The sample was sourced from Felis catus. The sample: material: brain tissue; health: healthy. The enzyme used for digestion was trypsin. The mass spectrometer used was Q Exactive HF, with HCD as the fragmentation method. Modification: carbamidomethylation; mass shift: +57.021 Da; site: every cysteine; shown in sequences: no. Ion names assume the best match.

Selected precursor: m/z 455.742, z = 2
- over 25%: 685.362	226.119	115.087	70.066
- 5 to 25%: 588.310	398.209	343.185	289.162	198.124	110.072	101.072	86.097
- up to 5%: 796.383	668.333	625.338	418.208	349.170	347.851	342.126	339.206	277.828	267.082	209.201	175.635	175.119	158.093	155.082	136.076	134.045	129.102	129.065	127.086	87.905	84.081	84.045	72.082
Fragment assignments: y1 175.119 | y3 289.162 | y4 418.208 | y6 588.310 | y7 685.362 | y7(2+) 343.185 | b2 226.119 | y1-NH3 158.093 | y7-NH3 668.333 | y8-H2O(2+) 398.209 | a2 198.124 | internal-PG-CO 127.086 | internal-PG 155.082 | imm. P 70.066 | imm. E-H2O 84.045 | imm. L/I 86.097 | imm. Q 101.072
Best match: PQPGLEGGR
Estimated confidence: confident, 99%
Competing matches: n/a
Mods: none
Theoretical neutral mass: 909.4668 Da
Matched intensity: 77%
Backbone bonds with an ion: 5 of 8
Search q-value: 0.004
Taxon: Felis catus
Neutral mass: 909.469 Da
Residues whose order the peaks leave open: P1-Q2, G4-L5